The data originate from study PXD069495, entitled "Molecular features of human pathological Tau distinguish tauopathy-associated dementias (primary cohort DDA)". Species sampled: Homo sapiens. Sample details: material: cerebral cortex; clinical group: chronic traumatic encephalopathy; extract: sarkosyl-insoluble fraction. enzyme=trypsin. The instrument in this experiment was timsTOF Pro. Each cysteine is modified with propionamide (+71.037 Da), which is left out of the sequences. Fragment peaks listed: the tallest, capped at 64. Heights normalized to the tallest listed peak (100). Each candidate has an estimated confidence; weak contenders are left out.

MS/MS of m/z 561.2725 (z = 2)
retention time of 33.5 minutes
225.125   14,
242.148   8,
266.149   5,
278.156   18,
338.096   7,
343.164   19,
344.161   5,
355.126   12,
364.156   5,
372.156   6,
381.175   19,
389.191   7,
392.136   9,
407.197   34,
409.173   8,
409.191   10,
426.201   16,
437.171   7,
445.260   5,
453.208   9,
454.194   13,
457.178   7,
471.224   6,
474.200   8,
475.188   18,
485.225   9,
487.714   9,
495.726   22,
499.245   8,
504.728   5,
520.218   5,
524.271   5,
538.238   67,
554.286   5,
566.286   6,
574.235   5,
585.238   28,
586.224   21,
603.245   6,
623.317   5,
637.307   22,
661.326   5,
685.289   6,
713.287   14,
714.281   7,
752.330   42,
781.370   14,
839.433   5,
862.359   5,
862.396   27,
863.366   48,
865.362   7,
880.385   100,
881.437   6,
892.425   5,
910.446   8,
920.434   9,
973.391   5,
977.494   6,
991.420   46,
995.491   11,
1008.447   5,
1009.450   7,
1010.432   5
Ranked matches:
1) LQQDVMEMK 0.99
Modified residues: none
Chemical formula: C46H80N12O16S2
Monoisotopic mass: 1120.5257 Da
Cleavages seen: 7 of 8
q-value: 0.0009
Residues the ladder does not order: M8-K9
Annotated peaks: b2-NH3 = 225.13, b2 = 242.15, y2 = 278.16, y3-H2O = 389.19, y3 = 407.20, internal QDVM = 474.20, internal DVME = 475.19, y8-H2O^2 = 495.73, y8^2 = 504.73, y4-H2O = 520.22, y4 = 538.24, b5-H2O = 566.29, y5 = 637.31, y6 = 752.33, y7-H2O = 862.40, y7-NH3 = 863.37, y7 = 880.39, y8-NH3 = 991.42, y8 = 1008.45